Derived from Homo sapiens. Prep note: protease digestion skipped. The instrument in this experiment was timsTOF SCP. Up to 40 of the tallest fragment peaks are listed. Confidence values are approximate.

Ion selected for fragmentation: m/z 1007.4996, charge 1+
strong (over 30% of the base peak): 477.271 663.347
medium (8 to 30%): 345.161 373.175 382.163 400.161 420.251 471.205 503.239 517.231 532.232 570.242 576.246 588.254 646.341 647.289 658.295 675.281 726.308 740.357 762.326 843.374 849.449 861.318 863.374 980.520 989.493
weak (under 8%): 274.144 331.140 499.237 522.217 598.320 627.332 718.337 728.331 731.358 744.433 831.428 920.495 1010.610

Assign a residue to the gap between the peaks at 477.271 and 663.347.
Difference 186.076, in line with tryptophan (W) (residue mass 186.079).

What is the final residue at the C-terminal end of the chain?
Lysine, written K.

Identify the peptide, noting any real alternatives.
SAWWGSSVK, high

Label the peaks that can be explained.
m/z 663.35: y6
m/z 477.27: y5
m/z 420.25: y4
m/z 345.16: b3
m/z 849.45: y7
m/z 517.23: int(WWGS)
m/z 762.33: b7
m/z 843.37: b8-H2O
m/z 646.34: y6-NH3
m/z 373.18: int(WW)
m/z 588.25: b5
m/z 989.49: precursor-H2O
m/z 675.28: b6
m/z 570.24: b5-H2O
m/z 331.14: int(WGS)
m/z 920.50: y8
m/z 831.43: y7-H2O
m/z 274.14: int(SSV)

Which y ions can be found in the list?
y4, y5, y6, y7 and y8.

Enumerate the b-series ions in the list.
b3, b5, b6 and b7.

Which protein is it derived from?
Chymotrypsin-like elastase family member 2A (CELA2A, P08217), residues 189 to 197.